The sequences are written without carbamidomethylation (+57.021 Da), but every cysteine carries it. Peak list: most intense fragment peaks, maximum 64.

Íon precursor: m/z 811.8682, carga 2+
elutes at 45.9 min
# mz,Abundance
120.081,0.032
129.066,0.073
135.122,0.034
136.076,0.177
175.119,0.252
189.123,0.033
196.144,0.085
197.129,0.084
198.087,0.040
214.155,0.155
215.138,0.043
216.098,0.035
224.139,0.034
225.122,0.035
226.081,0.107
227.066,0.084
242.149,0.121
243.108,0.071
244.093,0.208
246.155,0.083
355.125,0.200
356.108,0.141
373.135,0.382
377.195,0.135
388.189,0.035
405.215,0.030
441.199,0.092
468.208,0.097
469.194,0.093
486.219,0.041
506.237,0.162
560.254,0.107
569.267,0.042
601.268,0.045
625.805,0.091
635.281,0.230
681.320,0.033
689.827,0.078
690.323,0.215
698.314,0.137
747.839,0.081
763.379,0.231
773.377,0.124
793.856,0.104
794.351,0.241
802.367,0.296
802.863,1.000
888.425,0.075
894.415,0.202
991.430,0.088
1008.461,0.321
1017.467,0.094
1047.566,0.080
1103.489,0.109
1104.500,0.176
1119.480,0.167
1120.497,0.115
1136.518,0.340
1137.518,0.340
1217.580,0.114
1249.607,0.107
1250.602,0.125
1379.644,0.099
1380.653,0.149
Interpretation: QDEIQNMKEEMAR via the M+1 peak
Probability correct: 90%
Modifications: none
Calculated mass: 1620.7236 Da
Share of listed intensity explained: 68%
Bond coverage: 11 of 12
Precursor neutral mass: 1621.722 Da (M+1 peak)
Order taken from the database: Q1-D2
Matched peaks: 802.863 (parent-NH3^2); 373.135 (b3); 1137.518 (y9 M+1); 1136.518 (y9); 1008.461 (y8); 802.367 (parent-H2O^2); 175.119 (y1); 763.379 (y6); 635.281 (y5); 690.323 (y11^2 M+1); 244.093 (b2); 894.415 (y7); 355.125 (b3-H2O); 506.237 (y4); 214.155 (int(IQ-CO)); 356.108 (b3-NH3); 377.195 (y3); 1250.602 (y10 M+1); 242.149 (int(IQ)); 226.081 (b2-H2O); 1249.607 (y10); 560.254 (y9-NH3^2); 468.208 (b4-H2O); 469.194 (b4-NH3); 991.430 (y8-NH3); 227.066 (b2-NH3); 246.155 (y2); 689.827 (y11^2); 243.108 (int(QN)); 486.219 (b4); 216.098 (a2)

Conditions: In terms of species, the sample is from Homo sapiens. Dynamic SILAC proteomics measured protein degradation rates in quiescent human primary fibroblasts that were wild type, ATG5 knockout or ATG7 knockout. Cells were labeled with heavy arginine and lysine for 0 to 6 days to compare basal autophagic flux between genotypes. Sample conditions: strain: HCA2-hTert; material: primary fibroblasts; genotype: ATG7 knockout; treatment: heavy SILAC labeling (13C6 Arg, 13C6 Lys); time: 4 days of labeling; medium: SILAC MEM with 15% dialyzed FBS; setting: confluent quiescent culture. Fragmentation = HCD.